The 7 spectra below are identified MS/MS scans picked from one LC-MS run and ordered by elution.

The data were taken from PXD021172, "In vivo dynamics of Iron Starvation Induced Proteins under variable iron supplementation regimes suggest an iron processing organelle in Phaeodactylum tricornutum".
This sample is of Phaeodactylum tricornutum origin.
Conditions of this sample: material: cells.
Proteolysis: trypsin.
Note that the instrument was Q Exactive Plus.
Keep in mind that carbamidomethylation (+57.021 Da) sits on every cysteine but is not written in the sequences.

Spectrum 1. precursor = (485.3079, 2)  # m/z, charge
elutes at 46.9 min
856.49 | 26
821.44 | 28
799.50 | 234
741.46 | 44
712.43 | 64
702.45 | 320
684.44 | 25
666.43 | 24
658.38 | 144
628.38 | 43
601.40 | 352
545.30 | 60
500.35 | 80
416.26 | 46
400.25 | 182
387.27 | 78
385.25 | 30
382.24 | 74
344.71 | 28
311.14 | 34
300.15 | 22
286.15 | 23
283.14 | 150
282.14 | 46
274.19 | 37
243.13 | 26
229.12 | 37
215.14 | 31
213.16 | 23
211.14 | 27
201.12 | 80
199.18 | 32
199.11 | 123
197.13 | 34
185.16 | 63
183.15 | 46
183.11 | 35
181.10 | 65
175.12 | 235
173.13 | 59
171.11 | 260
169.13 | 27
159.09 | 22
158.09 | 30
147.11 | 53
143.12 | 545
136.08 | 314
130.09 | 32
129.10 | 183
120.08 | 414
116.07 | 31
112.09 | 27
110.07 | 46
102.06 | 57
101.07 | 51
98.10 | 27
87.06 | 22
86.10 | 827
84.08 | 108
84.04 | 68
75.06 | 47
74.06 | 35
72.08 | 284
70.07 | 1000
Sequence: GIPTTLLVR - almost certain
Precursor error: -0.6 ppm
Bonds covered: 7 of 8
Residues whose order the peaks leave open: G1-I2
Ions assigned:
856.49 | 26 unassigned
821.44 | 28 unassigned
799.50 | 234 y7
741.46 | 44 unassigned
712.43 | 64 unassigned
702.45 | 320 y6
684.44 | 25 y6-H2O
666.43 | 24 unassigned
658.38 | 144 unassigned
628.38 | 43 unassigned
601.40 | 352 y5
545.30 | 60 unassigned
500.35 | 80 y4
416.26 | 46 unassigned
400.25 | 182 y7++
387.27 | 78 y3
385.25 | 30 unassigned
382.24 | 74 unassigned
344.71 | 28 unassigned
311.14 | 34 unassigned
300.15 | 22 internal PTT
286.15 | 23 unassigned
283.14 | 150 unassigned
282.14 | 46 internal PTT-H2O
274.19 | 37 y2
243.13 | 26 unassigned
229.12 | 37 unassigned
215.14 | 31 internal TL
213.16 | 23 internal LV
211.14 | 27 internal IP
201.12 | 80 unassigned
199.18 | 32 unassigned
199.11 | 123 internal PT
197.13 | 34 internal TL-H2O
185.16 | 63 internal LV-CO
183.15 | 46 internal IP-CO
183.11 | 35 unassigned
181.10 | 65 internal PT-H2O
175.12 | 235 y1
173.13 | 59 unassigned
171.11 | 260 b2
169.13 | 27 unassigned
159.09 | 22 unassigned
158.09 | 30 y1-NH3
147.11 | 53 unassigned
143.12 | 545 a2
136.08 | 314 unassigned
130.09 | 32 unassigned
129.10 | 183 unassigned
120.08 | 414 unassigned
116.07 | 31 unassigned
112.09 | 27 imm. R-NH3
110.07 | 46 unassigned
102.06 | 57 unassigned
101.07 | 51 unassigned
98.10 | 27 unassigned
87.06 | 22 unassigned
86.10 | 827 imm. L/I
84.08 | 108 unassigned
84.04 | 68 unassigned
75.06 | 47 unassigned
74.06 | 35 imm. T
72.08 | 284 imm. V
70.07 | 1000 imm. P
Probably mixed in: IDLGSVPIR (2+, m/z 485.29): 229.12 b2; 385.25 y3; 628.38 y6; 741.46 y7; 856.49 y8

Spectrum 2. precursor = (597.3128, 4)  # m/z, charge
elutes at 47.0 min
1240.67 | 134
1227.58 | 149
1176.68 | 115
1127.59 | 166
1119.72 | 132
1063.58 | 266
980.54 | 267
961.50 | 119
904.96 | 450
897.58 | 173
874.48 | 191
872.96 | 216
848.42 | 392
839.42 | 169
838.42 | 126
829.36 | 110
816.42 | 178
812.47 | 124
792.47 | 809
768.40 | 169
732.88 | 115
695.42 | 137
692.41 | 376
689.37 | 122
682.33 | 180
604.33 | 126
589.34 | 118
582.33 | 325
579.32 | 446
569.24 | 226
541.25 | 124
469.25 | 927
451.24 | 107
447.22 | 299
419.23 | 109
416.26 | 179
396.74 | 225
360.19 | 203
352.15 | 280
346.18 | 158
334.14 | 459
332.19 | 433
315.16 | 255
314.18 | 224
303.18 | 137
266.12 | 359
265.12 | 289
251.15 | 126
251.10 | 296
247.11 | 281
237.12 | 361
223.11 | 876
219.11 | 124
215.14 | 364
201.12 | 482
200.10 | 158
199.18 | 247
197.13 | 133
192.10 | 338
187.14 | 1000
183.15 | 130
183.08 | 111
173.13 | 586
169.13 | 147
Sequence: ISYTILCASHLM[Oxidation]STPLIHQGK - almost certain
Precursor error: +1.5 ppm
Bonds covered: 15 of 20
Residues whose order the peaks leave open: I1-S2, Y3-T4, S13-T14, Q19-K21
Ions assigned:
1240.67 | 134 y11
1227.58 | 149 unassigned
1176.68 | 115 y11-CH4SO
1127.59 | 166 y10
1119.72 | 132 unassigned
1063.58 | 266 unassigned
980.54 | 267 y9
961.50 | 119 y17++
904.96 | 450 y16++
897.58 | 173 unassigned
874.48 | 191 unassigned
872.96 | 216 y16-CH4SO++
848.42 | 392 y15++
839.42 | 169 y15-H2O++
838.42 | 126 unassigned
829.36 | 110 unassigned
816.42 | 178 y15-CH4SO++
812.47 | 124 unassigned
792.47 | 809 y7
768.40 | 169 y14++
732.88 | 115 y13++
695.42 | 137 y6
692.41 | 376 unassigned
689.37 | 122 y12++
682.33 | 180 unassigned
604.33 | 126 unassigned
589.34 | 118 internal PLIHQ
582.33 | 325 y5
579.32 | 446 unassigned
569.24 | 226 unassigned
541.25 | 124 unassigned
469.25 | 927 y4
451.24 | 107 y4-H2O
447.22 | 299 b4-H2O
419.23 | 109 unassigned
416.26 | 179 unassigned
396.74 | 225 y7++
360.19 | 203 unassigned
352.15 | 280 internal SYT
346.18 | 158 b3-H2O
334.14 | 459 internal SYT-H2O
332.19 | 433 y3
315.16 | 255 y3-NH3
314.18 | 224 y3-H2O
303.18 | 137 unassigned
266.12 | 359 unassigned
265.12 | 289 unassigned
251.15 | 126 unassigned
251.10 | 296 unassigned
247.11 | 281 unassigned
237.12 | 361 unassigned
223.11 | 876 unassigned
219.11 | 124 unassigned
215.14 | 364 unassigned
201.12 | 482 b2
200.10 | 158 unassigned
199.18 | 247 unassigned
197.13 | 133 unassigned
192.10 | 338 unassigned
187.14 | 1000 unassigned
183.15 | 130 unassigned
183.08 | 111 unassigned
173.13 | 586 a2
169.13 | 147 unassigned

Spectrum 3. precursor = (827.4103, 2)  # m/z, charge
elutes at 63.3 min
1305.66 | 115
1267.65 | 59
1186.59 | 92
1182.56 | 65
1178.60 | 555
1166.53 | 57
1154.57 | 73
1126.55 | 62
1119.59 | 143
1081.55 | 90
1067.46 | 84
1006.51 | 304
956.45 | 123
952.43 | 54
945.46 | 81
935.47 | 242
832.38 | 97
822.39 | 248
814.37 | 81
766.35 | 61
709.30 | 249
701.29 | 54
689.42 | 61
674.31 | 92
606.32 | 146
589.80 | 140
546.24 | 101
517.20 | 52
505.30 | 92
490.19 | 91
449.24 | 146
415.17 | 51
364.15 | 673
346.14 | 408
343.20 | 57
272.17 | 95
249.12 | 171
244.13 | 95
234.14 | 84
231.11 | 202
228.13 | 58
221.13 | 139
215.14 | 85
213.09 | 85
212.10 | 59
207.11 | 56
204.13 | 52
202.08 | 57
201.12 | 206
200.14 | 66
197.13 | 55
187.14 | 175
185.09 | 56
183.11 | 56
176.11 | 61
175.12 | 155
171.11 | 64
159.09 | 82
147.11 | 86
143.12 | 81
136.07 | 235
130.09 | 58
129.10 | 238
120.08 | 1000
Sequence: GGSFGELALLYNCPR - almost certain
Precursor error: +4.8 ppm
Bonds covered: 10 of 14
Residues whose order the peaks leave open: G1-S3, G5-E6, N12-C13
Ions assigned:
1305.66 | 115 y11
1267.65 | 59 unassigned
1186.59 | 92 unassigned
1182.56 | 65 unassigned
1178.60 | 555 unassigned
1166.53 | 57 unassigned
1154.57 | 73 unassigned
1126.55 | 62 unassigned
1119.59 | 143 y9
1081.55 | 90 unassigned
1067.46 | 84 unassigned
1006.51 | 304 y8
956.45 | 123 unassigned
952.43 | 54 unassigned
945.46 | 81 unassigned
935.47 | 242 y7
832.38 | 97 unassigned
822.39 | 248 y6
814.37 | 81 unassigned
766.35 | 61 unassigned
709.30 | 249 y5
701.29 | 54 unassigned
689.42 | 61 unassigned
674.31 | 92 unassigned
606.32 | 146 unassigned
589.80 | 140 unassigned
546.24 | 101 y4
517.20 | 52 b6-H2O
505.30 | 92 unassigned
490.19 | 91 unassigned
449.24 | 146 unassigned
415.17 | 51 y3-NH3
364.15 | 673 unassigned
346.14 | 408 unassigned
343.20 | 57 unassigned
272.17 | 95 y2
249.12 | 171 unassigned
244.13 | 95 unassigned
234.14 | 84 unassigned
231.11 | 202 unassigned
228.13 | 58 unassigned
221.13 | 139 unassigned
215.14 | 85 unassigned
213.09 | 85 unassigned
212.10 | 59 unassigned
207.11 | 56 unassigned
204.13 | 52 unassigned
202.08 | 57 b3
201.12 | 206 unassigned
200.14 | 66 unassigned
197.13 | 55 unassigned
187.14 | 175 unassigned
185.09 | 56 unassigned
183.11 | 56 unassigned
176.11 | 61 unassigned
175.12 | 155 y1
171.11 | 64 unassigned
159.09 | 82 unassigned
147.11 | 86 unassigned
143.12 | 81 unassigned
136.07 | 235 imm. Y
130.09 | 58 unassigned
129.10 | 238 unassigned
120.08 | 1000 imm. F

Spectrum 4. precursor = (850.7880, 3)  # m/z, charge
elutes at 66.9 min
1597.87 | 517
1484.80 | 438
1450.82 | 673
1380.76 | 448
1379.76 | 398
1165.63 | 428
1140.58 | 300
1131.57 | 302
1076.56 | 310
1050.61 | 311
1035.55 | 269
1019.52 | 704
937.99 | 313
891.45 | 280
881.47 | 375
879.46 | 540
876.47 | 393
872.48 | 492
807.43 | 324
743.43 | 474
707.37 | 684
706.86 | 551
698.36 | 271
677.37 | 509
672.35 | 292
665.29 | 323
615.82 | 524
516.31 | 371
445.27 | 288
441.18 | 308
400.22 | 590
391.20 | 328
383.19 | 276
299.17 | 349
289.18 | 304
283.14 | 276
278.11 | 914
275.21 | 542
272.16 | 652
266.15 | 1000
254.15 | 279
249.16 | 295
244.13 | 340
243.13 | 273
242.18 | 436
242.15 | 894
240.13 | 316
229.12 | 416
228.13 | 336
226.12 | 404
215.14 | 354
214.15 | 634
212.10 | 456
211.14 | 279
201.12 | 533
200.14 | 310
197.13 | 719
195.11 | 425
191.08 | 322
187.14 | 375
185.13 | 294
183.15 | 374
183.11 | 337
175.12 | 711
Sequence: TGIQIYNYFATLDEKYEILKK - almost certain
Precursor error: +0.2 ppm
Bonds covered: 10 of 20
Residues whose order the peaks leave open: T1-I3, N7-Y8, T11-L12, E14-L19
Ions assigned:
1597.87 | 517 y13
1484.80 | 438 unassigned
1450.82 | 673 y12
1380.76 | 448 y11 iso1
1379.76 | 398 y11
1165.63 | 428 y9
1140.58 | 300 unassigned
1131.57 | 302 y18-NH3++
1076.56 | 310 unassigned
1050.61 | 311 y8
1035.55 | 269 unassigned
1019.52 | 704 y16++
937.99 | 313 y15++
891.45 | 280 unassigned
881.47 | 375 unassigned
879.46 | 540 unassigned
876.47 | 393 unassigned
872.48 | 492 unassigned
807.43 | 324 unassigned
743.43 | 474 unassigned
707.37 | 684 unassigned
706.86 | 551 unassigned
698.36 | 271 unassigned
677.37 | 509 unassigned
672.35 | 292 unassigned
665.29 | 323 unassigned
615.82 | 524 unassigned
516.31 | 371 unassigned
445.27 | 288 unassigned
441.18 | 308 internal YNY
400.22 | 590 b4
391.20 | 328 internal IYN
383.19 | 276 b4-NH3
299.17 | 349 internal GIQ
289.18 | 304 unassigned
283.14 | 276 unassigned
278.11 | 914 unassigned
275.21 | 542 y2
272.16 | 652 b3
266.15 | 1000 unassigned
254.15 | 279 b3-H2O
249.16 | 295 unassigned
244.13 | 340 unassigned
243.13 | 273 unassigned
242.18 | 436 unassigned
242.15 | 894 unassigned
240.13 | 316 unassigned
229.12 | 416 unassigned
228.13 | 336 unassigned
226.12 | 404 unassigned
215.14 | 354 unassigned
214.15 | 634 unassigned
212.10 | 456 unassigned
211.14 | 279 unassigned
201.12 | 533 unassigned
200.14 | 310 unassigned
197.13 | 719 unassigned
195.11 | 425 unassigned
191.08 | 322 unassigned
187.14 | 375 unassigned
185.13 | 294 unassigned
183.15 | 374 unassigned
183.11 | 337 unassigned
175.12 | 711 unassigned

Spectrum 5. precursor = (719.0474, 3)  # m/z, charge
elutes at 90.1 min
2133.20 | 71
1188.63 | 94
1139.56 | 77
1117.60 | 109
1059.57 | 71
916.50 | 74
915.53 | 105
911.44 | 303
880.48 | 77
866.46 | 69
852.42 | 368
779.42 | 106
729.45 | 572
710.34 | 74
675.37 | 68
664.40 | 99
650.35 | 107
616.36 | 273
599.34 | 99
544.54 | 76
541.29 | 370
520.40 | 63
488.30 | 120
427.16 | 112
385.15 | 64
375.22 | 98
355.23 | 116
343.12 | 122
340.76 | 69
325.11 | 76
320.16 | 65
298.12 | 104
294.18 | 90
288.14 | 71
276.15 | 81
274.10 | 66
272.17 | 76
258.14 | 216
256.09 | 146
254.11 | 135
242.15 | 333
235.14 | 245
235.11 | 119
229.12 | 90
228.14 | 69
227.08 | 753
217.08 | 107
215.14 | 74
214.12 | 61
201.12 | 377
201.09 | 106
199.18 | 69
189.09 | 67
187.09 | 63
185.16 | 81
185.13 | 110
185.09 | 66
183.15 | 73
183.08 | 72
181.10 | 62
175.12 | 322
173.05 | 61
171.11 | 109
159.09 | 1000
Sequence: DGTSPPKDLIDTWLQLVEK - almost certain
Precursor error: -0.2 ppm
Bonds covered: 10 of 18
Residues whose order the peaks leave open: D1-G2, S4-L9, I10-D11, E18-K19
Ions assigned:
2133.20 | 71 unassigned
1188.63 | 94 unassigned
1139.56 | 77 b11
1117.60 | 109 unassigned
1059.57 | 71 unassigned
916.50 | 74 unassigned
915.53 | 105 y7
911.44 | 303 b9
880.48 | 77 unassigned
866.46 | 69 unassigned
852.42 | 368 unassigned
779.42 | 106 unassigned
729.45 | 572 y6
710.34 | 74 unassigned
675.37 | 68 unassigned
664.40 | 99 internal PPKDLI
650.35 | 107 unassigned
616.36 | 273 y5
599.34 | 99 y5-NH3
544.54 | 76 unassigned
541.29 | 370 unassigned
520.40 | 63 unassigned
488.30 | 120 y4
427.16 | 112 unassigned
385.15 | 64 unassigned
375.22 | 98 y3
355.23 | 116 internal LQL
343.12 | 122 b4-H2O
340.76 | 69 unassigned
325.11 | 76 unassigned
320.16 | 65 unassigned
298.12 | 104 unassigned
294.18 | 90 unassigned
288.14 | 71 unassigned
276.15 | 81 y2
274.10 | 66 b3
272.17 | 76 unassigned
258.14 | 216 y2-H2O
256.09 | 146 b3-H2O
254.11 | 135 unassigned
242.15 | 333 unassigned
235.14 | 245 unassigned
235.11 | 119 unassigned
229.12 | 90 unassigned
228.14 | 69 unassigned
227.08 | 753 unassigned
217.08 | 107 unassigned
215.14 | 74 unassigned
214.12 | 61 unassigned
201.12 | 377 unassigned
201.09 | 106 unassigned
199.18 | 69 unassigned
189.09 | 67 unassigned
187.09 | 63 unassigned
185.16 | 81 unassigned
185.13 | 110 unassigned
185.09 | 66 unassigned
183.15 | 73 unassigned
183.08 | 72 unassigned
181.10 | 62 unassigned
175.12 | 322 unassigned
173.05 | 61 b2
171.11 | 109 unassigned
159.09 | 1000 imm. W

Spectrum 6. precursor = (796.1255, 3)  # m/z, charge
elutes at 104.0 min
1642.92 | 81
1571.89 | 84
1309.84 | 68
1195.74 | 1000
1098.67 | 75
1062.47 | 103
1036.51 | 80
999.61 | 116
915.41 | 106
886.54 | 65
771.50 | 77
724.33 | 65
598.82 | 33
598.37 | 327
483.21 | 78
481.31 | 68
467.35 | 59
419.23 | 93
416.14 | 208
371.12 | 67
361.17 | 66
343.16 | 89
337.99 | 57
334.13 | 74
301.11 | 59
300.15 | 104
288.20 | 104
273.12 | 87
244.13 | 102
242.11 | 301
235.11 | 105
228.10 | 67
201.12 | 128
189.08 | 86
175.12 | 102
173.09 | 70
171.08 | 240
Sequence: STATASILADFLPVLDKLIELR - highly likely
Precursor error: +1.2 ppm
Bonds covered: 9 of 21
Residues whose order the peaks leave open: S1-T2, A3-T4, A5-L12, K17-E20
Ions assigned:
1642.92 | 81 unassigned
1571.89 | 84 unassigned
1309.84 | 68 unassigned
1195.74 | 1000 y10
1098.67 | 75 y9
1062.47 | 103 unassigned
1036.51 | 80 unassigned
999.61 | 116 y8
915.41 | 106 unassigned
886.54 | 65 y7
771.50 | 77 y6
724.33 | 65 unassigned
598.82 | 33 unassigned
598.37 | 327 y10++
483.21 | 78 unassigned
481.31 | 68 unassigned
467.35 | 59 unassigned
419.23 | 93 unassigned
416.14 | 208 unassigned
371.12 | 67 unassigned
361.17 | 66 b4
343.16 | 89 b4-H2O
337.99 | 57 unassigned
334.13 | 74 internal ADF
301.11 | 59 unassigned
300.15 | 104 internal LAD
288.20 | 104 y2
273.12 | 87 unassigned
244.13 | 102 internal DK
242.11 | 301 b3-H2O
235.11 | 105 unassigned
228.10 | 67 unassigned
201.12 | 128 internal SI
189.08 | 86 b2
175.12 | 102 y1
173.09 | 70 internal TA
171.08 | 240 b2-H2O

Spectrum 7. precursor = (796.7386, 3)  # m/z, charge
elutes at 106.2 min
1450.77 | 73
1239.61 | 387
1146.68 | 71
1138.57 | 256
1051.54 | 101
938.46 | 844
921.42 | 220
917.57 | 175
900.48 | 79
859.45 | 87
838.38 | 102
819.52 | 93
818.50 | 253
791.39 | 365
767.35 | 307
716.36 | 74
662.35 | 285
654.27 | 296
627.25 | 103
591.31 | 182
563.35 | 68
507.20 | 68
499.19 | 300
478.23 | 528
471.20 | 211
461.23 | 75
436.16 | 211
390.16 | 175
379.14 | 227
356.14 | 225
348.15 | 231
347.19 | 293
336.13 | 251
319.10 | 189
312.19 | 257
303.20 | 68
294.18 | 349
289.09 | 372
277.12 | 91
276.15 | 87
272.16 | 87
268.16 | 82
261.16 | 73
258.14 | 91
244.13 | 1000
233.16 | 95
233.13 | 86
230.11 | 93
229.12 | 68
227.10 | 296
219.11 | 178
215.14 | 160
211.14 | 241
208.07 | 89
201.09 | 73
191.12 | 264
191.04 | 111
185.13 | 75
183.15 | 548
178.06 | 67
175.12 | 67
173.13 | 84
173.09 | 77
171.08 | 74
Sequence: AFCQFIATPITSLFEAIMAEK - almost certain
Precursor error: +1.4 ppm
Bonds covered: 16 of 20
Residues whose order the peaks leave open: A1-F2, T8-I10, E20-K21
Ions assigned:
1450.77 | 73 unassigned
1239.61 | 387 y11
1146.68 | 71 unassigned
1138.57 | 256 y10
1051.54 | 101 y9
938.46 | 844 y8
921.42 | 220 b8-H2O
917.57 | 175 unassigned
900.48 | 79 unassigned
859.45 | 87 y16-NH3++
838.38 | 102 b7
819.52 | 93 unassigned
818.50 | 253 unassigned
791.39 | 365 y7
767.35 | 307 b6
716.36 | 74 unassigned
662.35 | 285 y6
654.27 | 296 b5
627.25 | 103 unassigned
591.31 | 182 y5
563.35 | 68 unassigned
507.20 | 68 b4
499.19 | 300 unassigned
478.23 | 528 y4
471.20 | 211 unassigned
461.23 | 75 unassigned
436.16 | 211 internal FCQ
390.16 | 175 unassigned
379.14 | 227 b3
356.14 | 225 unassigned
348.15 | 231 internal FEA
347.19 | 293 y3
336.13 | 251 unassigned
319.10 | 189 unassigned
312.19 | 257 internal TPI
303.20 | 68 unassigned
294.18 | 349 internal TPI-H2O
289.09 | 372 internal CQ
277.12 | 91 internal FE
276.15 | 87 y2
272.16 | 87 unassigned
268.16 | 82 unassigned
261.16 | 73 internal FI
258.14 | 91 y2-H2O
244.13 | 1000 unassigned
233.16 | 95 internal FI-CO
233.13 | 86 unassigned
230.11 | 93 unassigned
229.12 | 68 unassigned
227.10 | 296 unassigned
219.11 | 178 b2
215.14 | 160 internal IT
211.14 | 241 internal PI
208.07 | 89 unassigned
201.09 | 73 internal EA
191.12 | 264 a2
191.04 | 111 unassigned
185.13 | 75 internal IA
183.15 | 548 internal PI-CO
178.06 | 67 unassigned
175.12 | 67 unassigned
173.13 | 84 unassigned
173.09 | 77 internal AT
171.08 | 74 unassigned